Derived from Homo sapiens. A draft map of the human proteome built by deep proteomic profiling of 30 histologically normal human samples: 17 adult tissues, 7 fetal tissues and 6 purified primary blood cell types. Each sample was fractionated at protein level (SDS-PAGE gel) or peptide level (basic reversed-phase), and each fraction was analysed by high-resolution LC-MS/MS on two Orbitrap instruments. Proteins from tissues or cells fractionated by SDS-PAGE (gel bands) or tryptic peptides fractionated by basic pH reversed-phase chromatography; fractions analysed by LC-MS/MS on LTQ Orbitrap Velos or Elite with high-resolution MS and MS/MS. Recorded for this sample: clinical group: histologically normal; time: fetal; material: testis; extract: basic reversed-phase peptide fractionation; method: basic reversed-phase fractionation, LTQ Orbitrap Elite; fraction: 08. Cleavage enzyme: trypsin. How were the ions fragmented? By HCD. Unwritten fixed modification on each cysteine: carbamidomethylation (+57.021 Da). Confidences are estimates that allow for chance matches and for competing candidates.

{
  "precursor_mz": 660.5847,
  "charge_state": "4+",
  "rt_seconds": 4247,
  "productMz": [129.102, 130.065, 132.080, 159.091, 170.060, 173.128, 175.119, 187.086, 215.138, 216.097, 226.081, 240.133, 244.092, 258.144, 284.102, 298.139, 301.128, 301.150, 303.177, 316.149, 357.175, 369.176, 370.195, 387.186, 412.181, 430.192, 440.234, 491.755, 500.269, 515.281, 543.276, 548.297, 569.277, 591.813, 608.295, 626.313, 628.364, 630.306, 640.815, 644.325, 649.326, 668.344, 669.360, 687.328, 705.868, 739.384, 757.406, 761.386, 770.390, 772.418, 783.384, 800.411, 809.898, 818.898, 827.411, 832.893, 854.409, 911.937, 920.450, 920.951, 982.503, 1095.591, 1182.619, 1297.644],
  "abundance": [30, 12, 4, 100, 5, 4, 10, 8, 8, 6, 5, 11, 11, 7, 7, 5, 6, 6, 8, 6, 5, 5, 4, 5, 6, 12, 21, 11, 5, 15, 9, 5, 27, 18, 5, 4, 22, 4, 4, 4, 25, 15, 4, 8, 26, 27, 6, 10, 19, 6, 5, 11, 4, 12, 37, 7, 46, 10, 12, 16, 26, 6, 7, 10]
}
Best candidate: (carb)-EKEISGLWNELDSLKDAVEHQR (confidence 99%)
Theoretical neutral mass: 2638.2987 Da
Error: +4.2 ppm
Cleavages seen: 20 of 21
Source protein: Kinectin (KTN1, Q86UP2)
Location: 1005-1026
Neutral mass: 2638.310 Da
Residues the ladder does not order: E1-K2
Marked peaks: 159.091 is imm W; 175.119 is y1; 216.097 is NE-CO internal; 226.081 is NE-H2O internal; 240.133 is KE-H2O internal; 244.092 is NE internal; 258.144 is KE internal; 298.139 is LDS-H2O internal; 301.128 is WN internal; 301.150 is b2; 303.177 is y2; 316.149 is LDS internal; 357.175 is NEL internal; 370.195 is y6++; 387.186 is EISG internal; 412.181 is b3-H2O; 430.192 is b3; 440.234 is y3; 491.755 is y8++; 515.281 is a4; 543.276 is b4; 548.297 is y9++; 569.277 is y4; 591.813 is y10++; 630.306 is b5; 640.815 is y11-NH3++; 649.326 is y11++; 668.344 is y5; 687.328 is b6; 705.868 is y12++; 739.384 is y6; 761.386 is y13-H2O++; 770.390 is y13++; 772.418 is a7; 783.384 is b7-NH3; 800.411 is b7; 818.898 is y14-NH3++; 827.411 is y14++; 854.409 is y7; 911.937 is y15-NH3++; 920.450 is y15++; 920.951 is y15++ M+1; 982.503 is y8; 1095.591 is y9; 1182.619 is y10; 1297.644 is y11